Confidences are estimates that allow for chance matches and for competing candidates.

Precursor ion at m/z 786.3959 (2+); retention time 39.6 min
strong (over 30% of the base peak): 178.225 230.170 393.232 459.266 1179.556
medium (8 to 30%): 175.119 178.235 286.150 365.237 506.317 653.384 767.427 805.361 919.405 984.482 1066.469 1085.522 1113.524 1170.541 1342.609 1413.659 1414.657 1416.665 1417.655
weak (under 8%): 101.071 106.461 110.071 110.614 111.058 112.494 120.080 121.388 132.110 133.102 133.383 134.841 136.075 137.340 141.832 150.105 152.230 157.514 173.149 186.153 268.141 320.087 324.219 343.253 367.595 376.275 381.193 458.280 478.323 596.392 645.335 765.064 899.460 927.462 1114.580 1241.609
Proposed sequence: (tmt)-YLFNC(cam)GEGVQR
Estimated probability: 99%
PTMs: a TMT 6/10/11-plex tag on the N-terminus and carbamidomethylation on C5 | Chemical formula: C66[13C]4H107N18[15N]O20S | Theoretical neutral mass: 1570.7765 Da | Precursor error: +0.5 ppm | Intensity explained: 64% | From protein: Zinc phosphodiesterase ELAC protein 2 (Elac2, Q8CGS5) | Protein positions: 77-87 | Taxon: Rattus norvegicus | Neutral mass: 1570.777 Da | Stretches of unproven order: V9-Q10
Peak annotations: 175.119 y1, 459.266 y4, 645.335 y6, 805.361 y7, 919.405 y8, 1066.469 y9, 1179.556 y10, 393.232 b1, 506.317 b2, 653.384 b3, 767.427 b4, 927.462 b5, 984.482 b6, 1113.524 b7, 1170.541 b8, 286.150 y2-NH3, 365.237 a1, 478.323 a2, 899.460 a5, 1085.522 a7, 101.071 imm. Q, 120.080 imm. F, 136.075 imm. Y, 230.170 cleaved tag

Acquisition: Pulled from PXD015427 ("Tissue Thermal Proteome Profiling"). The sample was obtained from Rattus norvegicus. Protease: trypsin. Measured on Q Exactive (HCD).